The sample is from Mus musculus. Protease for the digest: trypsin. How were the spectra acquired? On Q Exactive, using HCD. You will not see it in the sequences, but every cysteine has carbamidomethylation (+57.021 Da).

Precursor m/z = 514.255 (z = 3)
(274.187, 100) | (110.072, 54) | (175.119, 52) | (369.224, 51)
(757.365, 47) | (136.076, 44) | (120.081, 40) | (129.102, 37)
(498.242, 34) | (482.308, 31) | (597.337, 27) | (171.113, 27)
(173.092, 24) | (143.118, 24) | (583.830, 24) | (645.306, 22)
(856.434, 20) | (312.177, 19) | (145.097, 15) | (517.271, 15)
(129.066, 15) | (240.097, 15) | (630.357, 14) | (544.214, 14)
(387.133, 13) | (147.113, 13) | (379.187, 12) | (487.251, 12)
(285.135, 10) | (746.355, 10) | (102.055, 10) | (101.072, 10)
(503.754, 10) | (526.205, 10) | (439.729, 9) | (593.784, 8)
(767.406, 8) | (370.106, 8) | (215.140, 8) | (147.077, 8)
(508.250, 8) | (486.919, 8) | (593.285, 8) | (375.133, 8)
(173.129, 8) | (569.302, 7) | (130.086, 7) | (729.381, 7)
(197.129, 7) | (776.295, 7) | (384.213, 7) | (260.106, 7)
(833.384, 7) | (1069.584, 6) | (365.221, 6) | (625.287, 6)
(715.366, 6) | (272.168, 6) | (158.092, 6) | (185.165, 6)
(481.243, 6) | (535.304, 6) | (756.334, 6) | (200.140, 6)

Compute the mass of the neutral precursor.
Computed: 1539.743 Da. Method: (m/z − 1.00728) × 3.

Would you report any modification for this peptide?
Yes, it has oxidation on M3.

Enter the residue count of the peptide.
Peptide length = 12 residues.

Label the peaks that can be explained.
a1 = 101.072; E immonium = 102.055; H immonium = 110.072; y1-NH3 = 158.092; y1 = 175.119; b2-NH3 = 240.097; y2 = 274.187; y6++ = 384.213; b3-NH3 = 387.133; y7-NH3++ = 439.729; y8-H2O++ = 503.754; precursor-H2O+++ = 508.250; y4 = 517.271; y9++ = 569.302; b10-H2O++ = 625.287; y5 = 630.357; b6-H2O = 756.334; y6 = 767.406

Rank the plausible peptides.
QQM(ox)LEQHLQDVR
How sure: 99%
Also possible: none